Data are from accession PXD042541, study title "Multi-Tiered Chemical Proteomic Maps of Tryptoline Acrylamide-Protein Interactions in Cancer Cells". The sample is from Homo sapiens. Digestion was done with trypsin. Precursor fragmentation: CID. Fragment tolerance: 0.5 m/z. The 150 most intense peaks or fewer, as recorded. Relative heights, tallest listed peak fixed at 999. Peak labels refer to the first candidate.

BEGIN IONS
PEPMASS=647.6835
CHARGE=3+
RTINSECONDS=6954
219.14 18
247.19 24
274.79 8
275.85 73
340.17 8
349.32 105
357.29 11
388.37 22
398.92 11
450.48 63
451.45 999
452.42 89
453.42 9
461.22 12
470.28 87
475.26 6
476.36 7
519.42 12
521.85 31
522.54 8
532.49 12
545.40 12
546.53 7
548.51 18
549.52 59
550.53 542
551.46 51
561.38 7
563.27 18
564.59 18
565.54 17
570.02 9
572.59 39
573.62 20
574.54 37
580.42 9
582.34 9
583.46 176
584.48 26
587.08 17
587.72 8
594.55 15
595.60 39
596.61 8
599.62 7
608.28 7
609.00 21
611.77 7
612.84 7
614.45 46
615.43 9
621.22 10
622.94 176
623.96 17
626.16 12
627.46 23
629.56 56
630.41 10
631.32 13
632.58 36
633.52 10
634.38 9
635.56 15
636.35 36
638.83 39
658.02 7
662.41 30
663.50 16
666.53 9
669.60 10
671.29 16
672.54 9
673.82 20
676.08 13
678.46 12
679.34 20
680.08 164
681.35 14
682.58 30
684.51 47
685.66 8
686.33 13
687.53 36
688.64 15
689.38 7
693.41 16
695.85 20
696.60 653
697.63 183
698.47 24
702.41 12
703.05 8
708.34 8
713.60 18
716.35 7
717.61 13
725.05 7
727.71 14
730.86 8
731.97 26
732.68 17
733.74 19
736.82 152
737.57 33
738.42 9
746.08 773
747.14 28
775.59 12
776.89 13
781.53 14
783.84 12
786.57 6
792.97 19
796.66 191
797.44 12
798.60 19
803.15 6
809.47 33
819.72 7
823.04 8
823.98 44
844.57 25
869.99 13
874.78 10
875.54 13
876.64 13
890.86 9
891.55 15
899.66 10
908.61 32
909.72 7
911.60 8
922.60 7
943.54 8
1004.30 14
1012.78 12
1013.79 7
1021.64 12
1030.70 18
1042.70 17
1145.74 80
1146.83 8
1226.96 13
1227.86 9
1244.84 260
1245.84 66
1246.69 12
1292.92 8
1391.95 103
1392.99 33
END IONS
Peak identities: 451.45 -> y1; 550.53 -> y2; 275.85 -> y2²⁺; 697.63 -> y3; 349.32 -> y3²⁺; 796.66 -> y4; 521.85 -> y6²⁺; 572.59 -> y7²⁺; 629.56 -> y8²⁺; 680.08 -> y9²⁺; 736.82 -> y10²⁺; 470.28 -> b5; 583.46 -> b6; 684.51 -> b7; 450.48 -> b9²⁺; 1145.74 -> b11; 1244.84 -> b12; 622.94 -> b12²⁺; 1391.95 -> b13; 696.60 -> b13²⁺; 746.08 -> b14²⁺; 687.53 -> b13-H2O²⁺; 452.42 -> y1 isotope; 551.46 -> y2 isotope; 584.48 -> b6 isotope; 685.66 -> b7 isotope; 698.47 -> y3 isotope; 1146.83 -> b11 isotope; 1245.84 -> b12 isotope; 1392.99 -> b13 isotope
Top hit: SDPGLLTNTMDVFVK[TMTpro]
Estimated confidence: 99%
Modified residues: a TMTpro tag on K15
Molecular formula: C80[13C]7H142N18[15N]2O27S
Error: +1.9 ppm
Matched intensity: 74%
Species: Homo sapiens
Precursor neutral mass: 1940.029 Da